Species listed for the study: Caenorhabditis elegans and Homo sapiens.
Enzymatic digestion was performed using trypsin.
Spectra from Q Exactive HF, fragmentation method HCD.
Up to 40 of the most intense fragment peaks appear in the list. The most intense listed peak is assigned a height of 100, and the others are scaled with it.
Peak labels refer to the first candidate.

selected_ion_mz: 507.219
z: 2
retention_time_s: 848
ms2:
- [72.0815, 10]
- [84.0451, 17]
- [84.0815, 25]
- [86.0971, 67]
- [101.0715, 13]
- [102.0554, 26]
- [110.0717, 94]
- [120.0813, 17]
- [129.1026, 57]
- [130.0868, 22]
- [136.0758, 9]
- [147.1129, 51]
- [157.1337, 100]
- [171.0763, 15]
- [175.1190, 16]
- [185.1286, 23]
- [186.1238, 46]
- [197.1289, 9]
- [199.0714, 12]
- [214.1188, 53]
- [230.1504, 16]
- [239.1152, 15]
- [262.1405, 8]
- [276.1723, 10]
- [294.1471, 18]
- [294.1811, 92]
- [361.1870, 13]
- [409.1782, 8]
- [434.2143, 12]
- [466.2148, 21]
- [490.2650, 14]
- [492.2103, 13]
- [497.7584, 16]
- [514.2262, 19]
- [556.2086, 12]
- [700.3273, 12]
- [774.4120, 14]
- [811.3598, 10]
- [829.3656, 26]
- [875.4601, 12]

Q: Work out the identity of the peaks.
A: 84.0451 -> E-18 immonium, 84.0815 -> K-17 immonium, 86.0971 -> L/I immonium, 101.0715 -> a1, 102.0554 -> E immonium, 129.1026 -> y1-18, 130.0868 -> y1-17, 147.1129 -> y1, 199.0714 -> b2-17, 230.1504 -> y2-64, 294.1471 -> y2, 409.1782 -> y3, 492.2103 -> y4-64, 556.2086 -> y4

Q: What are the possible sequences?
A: QSEIM(ox)DM(ox)K, probability 99%

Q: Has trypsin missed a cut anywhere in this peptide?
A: No, none.

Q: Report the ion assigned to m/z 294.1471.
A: The annotation at m/z 294.1471 is y2, which stands for the last 2 residues (MK), charge 1+.

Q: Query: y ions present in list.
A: y1, y2, y3 and y4.

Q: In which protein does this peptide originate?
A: Charged multivesicular body protein 2a (vps-2, Q9U2F6, Caenorhabditis elegans), residues 132 to 139.